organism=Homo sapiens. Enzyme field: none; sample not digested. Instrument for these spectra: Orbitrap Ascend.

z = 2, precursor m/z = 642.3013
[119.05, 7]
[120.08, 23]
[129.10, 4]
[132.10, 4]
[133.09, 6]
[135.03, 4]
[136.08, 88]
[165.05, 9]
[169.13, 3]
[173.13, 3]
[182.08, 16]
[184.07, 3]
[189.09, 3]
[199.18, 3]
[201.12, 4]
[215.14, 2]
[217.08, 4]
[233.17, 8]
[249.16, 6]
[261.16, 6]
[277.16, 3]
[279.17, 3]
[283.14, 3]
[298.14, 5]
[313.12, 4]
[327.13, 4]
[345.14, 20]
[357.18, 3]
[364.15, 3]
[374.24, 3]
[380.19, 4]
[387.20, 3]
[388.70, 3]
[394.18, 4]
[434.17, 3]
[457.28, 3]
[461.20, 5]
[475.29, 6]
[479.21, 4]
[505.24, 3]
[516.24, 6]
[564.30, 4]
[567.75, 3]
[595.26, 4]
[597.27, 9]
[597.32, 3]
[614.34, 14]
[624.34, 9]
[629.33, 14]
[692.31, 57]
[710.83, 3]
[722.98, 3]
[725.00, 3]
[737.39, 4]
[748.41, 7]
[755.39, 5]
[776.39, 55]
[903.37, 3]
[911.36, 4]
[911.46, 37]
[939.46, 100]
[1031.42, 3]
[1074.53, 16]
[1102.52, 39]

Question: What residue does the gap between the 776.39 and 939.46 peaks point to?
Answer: For a gap of 163.07, the match is tyrosine (Y), with residue mass 163.06.

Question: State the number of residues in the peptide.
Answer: The peptide is 9 residues long.

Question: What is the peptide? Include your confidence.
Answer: RTEEIFYYY (99%)

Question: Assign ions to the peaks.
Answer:
b7 939.46
imm(Y) 136.08
b6 776.39
b8 1102.52
a7 911.46
imm(F) 120.08
y2 345.14
a8 1074.53
y1 182.08
b5 629.33
internal IF-CO 233.17
b4 516.24
internal IF 261.16
y2-H2O 327.13
b3 387.20
b6 2+ 388.70

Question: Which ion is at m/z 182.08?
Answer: At m/z 182.08 the ion is y1, which denotes the last residue (Y), charge 1+.

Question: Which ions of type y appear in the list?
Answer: y1 and y2.